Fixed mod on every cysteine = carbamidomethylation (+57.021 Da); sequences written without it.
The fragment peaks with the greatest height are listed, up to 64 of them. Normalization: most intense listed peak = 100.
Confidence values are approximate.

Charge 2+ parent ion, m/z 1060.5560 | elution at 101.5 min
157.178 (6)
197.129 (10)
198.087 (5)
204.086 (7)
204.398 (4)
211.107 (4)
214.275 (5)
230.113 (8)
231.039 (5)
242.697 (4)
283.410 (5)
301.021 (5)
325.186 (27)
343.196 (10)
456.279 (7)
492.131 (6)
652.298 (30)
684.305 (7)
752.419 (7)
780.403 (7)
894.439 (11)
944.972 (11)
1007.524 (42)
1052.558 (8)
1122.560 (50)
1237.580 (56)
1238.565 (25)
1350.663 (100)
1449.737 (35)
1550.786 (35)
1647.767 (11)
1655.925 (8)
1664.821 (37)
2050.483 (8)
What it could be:
- ITQLNTVLDDLNKGQYER, almost certain
Calculated mass: 2119.0909 Da
Intensity explained: 82%
Backbone bonds with an ion: 11 of 17
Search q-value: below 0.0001
Source protein: ABCD3 (MEDL_44810, A0A8S3TEX9)
Protein positions: 433-450
Observed mass: 2119.097 Da
Order not shown by the fragments: I1-Q3, G14-R18
Peaks accounted for: 197.129 b2-H2O, 230.113 int. TQ, 325.186 b3-H2O, 343.196 b3, 456.279 b4, 652.298 y5, 752.419 b7-H2O, 780.403 y6, 894.439 y7, 944.972 y16-NH3^2, 1007.524 y8, 1122.560 y9, 1237.580 y10, 1350.663 y11, 1449.737 y12, 1550.786 y13, 1647.767 y14-NH3, 1664.821 y14

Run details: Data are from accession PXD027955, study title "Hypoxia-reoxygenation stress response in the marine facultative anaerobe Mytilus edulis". Origin (species): Mytilus edulis. Sample conditions: material: digestive gland mitochondria; extract: phosphoprotein enrichment; treatment: hypoxia-reoxygenation (10 min anoxia, 15 min reoxygenation). The protein sample was treated with trypsin for digestion. MS instrument: Q Exactive.